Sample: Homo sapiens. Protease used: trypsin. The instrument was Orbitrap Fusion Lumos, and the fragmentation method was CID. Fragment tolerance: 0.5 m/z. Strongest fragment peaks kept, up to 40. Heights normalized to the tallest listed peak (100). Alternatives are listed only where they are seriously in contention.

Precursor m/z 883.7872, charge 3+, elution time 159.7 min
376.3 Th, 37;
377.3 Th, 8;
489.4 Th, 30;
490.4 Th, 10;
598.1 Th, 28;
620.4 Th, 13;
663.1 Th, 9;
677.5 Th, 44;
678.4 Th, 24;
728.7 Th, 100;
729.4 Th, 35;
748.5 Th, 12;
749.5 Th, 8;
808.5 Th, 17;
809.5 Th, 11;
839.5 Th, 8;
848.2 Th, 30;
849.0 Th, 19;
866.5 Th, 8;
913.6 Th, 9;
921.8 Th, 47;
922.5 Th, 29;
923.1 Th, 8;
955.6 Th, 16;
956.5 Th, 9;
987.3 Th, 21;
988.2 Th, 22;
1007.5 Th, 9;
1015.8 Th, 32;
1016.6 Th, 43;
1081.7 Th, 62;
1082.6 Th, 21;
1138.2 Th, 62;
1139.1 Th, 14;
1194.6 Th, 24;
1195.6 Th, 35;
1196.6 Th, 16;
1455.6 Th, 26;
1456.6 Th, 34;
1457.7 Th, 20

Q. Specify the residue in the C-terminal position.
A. Lysine, written K.

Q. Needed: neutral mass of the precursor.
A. By the relation M = (m/z − 1.00728) × 3, M is 2648.340 Da.

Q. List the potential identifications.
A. [TMT6plex]-EYIIEGFENMPAAFMGMLK[TMT6plex]
Reliability: confident
Lower-ranked matches: -

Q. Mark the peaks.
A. y1 = 376.3; y1 iso1 = 377.3; y2 = 489.4; y2 iso1 = 490.4; y9^2 = 598.1; y3 = 620.4; b9^2 = 663.1; y4 = 677.5; y4 iso1 = 678.4; b10^2 = 728.7; b4 = 748.5; b4 iso1 = 749.5; y5 = 808.5; y5 iso1 = 809.5; b13^2 = 848.2; b14^2 = 921.8; y6 = 955.6; y6 iso1 = 956.5; b15^2 = 987.3; b16^2 = 1015.8; b7 = 1081.7; b7 iso1 = 1082.6; y9 = 1194.6; b10 = 1455.6

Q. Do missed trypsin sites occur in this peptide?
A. No site was missed.

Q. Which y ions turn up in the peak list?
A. y1, y2, y3, y4, y5, y6 and y9.

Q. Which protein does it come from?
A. Prostaglandin reductase 1 (PTGR1, Q14914), residues 300 to 318.

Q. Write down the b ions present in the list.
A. b4, b7, b9, b10, b13, b14, b15 and b16.